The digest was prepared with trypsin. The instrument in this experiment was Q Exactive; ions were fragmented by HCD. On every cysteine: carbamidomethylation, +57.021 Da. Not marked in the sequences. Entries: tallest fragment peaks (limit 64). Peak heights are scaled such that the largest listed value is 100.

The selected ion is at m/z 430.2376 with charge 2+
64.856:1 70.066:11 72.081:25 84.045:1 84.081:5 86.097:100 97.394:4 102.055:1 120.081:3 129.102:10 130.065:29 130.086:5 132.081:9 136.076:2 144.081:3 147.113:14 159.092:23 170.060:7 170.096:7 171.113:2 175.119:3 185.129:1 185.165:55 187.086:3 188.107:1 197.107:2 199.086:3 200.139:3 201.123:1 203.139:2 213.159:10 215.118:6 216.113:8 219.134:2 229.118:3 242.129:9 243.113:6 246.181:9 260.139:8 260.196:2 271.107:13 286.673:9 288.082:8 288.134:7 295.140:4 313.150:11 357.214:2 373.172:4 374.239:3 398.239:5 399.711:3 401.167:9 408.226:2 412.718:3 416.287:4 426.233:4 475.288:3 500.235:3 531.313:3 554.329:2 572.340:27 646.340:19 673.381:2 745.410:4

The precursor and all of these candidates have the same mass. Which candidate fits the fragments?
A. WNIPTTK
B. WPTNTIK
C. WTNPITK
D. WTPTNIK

Option D, WTPTNIK. A count of matched b and y ions gives 2 for A, 4 for B, 5 for C and 8 for D.

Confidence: 0.99
Annotated peaks: y1 at 147.11, y2 at 260.20, y3 at 374.24, y4 at 475.29, y5 at 572.34, y5^2+ at 286.67, y6 at 673.38, b2 at 288.13, y1-H2O at 129.10, y1-NH3 at 130.09, y3-NH3 at 357.21, y5-H2O at 554.33, a2 at 260.14, internal-PTN-H2O at 295.14, internal-PTN at 313.15, internal-PTNI at 426.23, immonium P at 70.07, immonium K-NH3 at 84.08, immonium L/I at 86.10, immonium W at 159.09